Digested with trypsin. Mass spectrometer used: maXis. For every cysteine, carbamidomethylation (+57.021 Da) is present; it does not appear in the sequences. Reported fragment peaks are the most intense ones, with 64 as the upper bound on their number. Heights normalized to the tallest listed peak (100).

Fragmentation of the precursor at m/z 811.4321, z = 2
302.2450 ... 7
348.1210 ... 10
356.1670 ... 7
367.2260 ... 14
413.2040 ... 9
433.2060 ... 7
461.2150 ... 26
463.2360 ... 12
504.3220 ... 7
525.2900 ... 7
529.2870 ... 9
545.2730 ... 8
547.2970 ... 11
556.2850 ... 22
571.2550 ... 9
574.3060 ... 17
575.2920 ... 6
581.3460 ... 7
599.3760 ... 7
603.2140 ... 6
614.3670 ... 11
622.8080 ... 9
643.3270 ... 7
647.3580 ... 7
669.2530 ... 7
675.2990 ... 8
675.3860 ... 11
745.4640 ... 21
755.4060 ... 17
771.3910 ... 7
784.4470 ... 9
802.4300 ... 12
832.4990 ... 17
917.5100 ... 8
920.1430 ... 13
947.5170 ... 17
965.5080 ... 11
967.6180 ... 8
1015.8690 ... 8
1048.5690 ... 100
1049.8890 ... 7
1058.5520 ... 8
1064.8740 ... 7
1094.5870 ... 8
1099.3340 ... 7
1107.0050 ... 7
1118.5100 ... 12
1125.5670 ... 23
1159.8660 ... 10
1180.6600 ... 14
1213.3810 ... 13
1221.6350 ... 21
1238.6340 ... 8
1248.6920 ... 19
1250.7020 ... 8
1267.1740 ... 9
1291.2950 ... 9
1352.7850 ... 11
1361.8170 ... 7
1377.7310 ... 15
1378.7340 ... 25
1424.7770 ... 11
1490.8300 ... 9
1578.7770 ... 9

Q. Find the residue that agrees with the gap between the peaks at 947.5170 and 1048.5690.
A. It works out to 101.0520, which fits threonine (T) (residue mass 101.0477).

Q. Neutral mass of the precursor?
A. That works out to 1620.850 Da: (m/z − 1.00728) × 2.

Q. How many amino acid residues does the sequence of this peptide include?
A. Peptide length = 14 residues.

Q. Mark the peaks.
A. 348.1210 is internal-MES | 356.1670 is b3-H2O | 461.2150 is b4 | 504.3220 is y4 | 556.2850 is b5-H2O | 745.4640 is y6 | 802.4300 is precursor-H2O^2 | 832.4990 is y7 | 947.5170 is y8 | 1048.5690 is y9 | 1248.6920 is y11 | 1377.7310 is y12

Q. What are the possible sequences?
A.
  LMESITDSLQMLIK (0.99)

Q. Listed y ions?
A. y4, y6, y7, y8, y9, y11 and y12.

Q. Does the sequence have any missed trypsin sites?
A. None.